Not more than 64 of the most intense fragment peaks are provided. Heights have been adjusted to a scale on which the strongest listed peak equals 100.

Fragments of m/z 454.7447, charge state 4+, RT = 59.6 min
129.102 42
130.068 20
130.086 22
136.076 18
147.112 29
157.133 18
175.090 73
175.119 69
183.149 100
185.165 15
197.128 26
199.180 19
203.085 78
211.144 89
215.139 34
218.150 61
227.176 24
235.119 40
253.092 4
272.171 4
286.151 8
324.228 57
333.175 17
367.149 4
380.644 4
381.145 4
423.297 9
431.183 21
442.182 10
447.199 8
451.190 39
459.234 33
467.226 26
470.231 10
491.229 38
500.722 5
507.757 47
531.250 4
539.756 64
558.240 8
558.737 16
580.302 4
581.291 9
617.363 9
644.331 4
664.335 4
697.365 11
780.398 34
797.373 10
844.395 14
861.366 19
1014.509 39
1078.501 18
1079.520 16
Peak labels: y1 +K 147.112, y2 +A 218.150, y3 +D 333.175, y4 +H 470.231, y6 +NL 697.365, y7 +M[Oxidation] 844.395, y8²⁺ +H 491.229, y9 +P 1078.501, y9²⁺ 539.756, b2 +MA 203.085, y1-H2O 129.102, y1-NH3 130.086, y7-CH4SO 780.398, y8-CH4SO²⁺ 459.234, y9-CH4SO 1014.509, y9-CH4SO²⁺ 507.757, y9-NH3²⁺ 531.250, a2 175.090, IPL internal 324.228, PLLV internal 423.297
Interpretation: MAIPLLVPHM[Oxidation]NLHDAK
Match probability: 0.99
Modifications: oxidation on M10; Formula: C81H134N22O21S2; Mass error: -2.1 ppm; Backbone bonds with an ion: 9 of 15

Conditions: This one is from Arabidopsis thaliana. Recorded for this sample: strain: Col-0; material: roots; treatment: naphthyl acetic acid; dose: 5 µM; time: 3 days after treatment (17 days growth); medium: 0.3x Murashige and Skoog, 1% sucrose, liquid; extract: anti-GFP co-immunoprecipitation of crosslinked microsomes. Proteins were subjected to digestion with trypsin. Acquisition instrument: Q Exactive.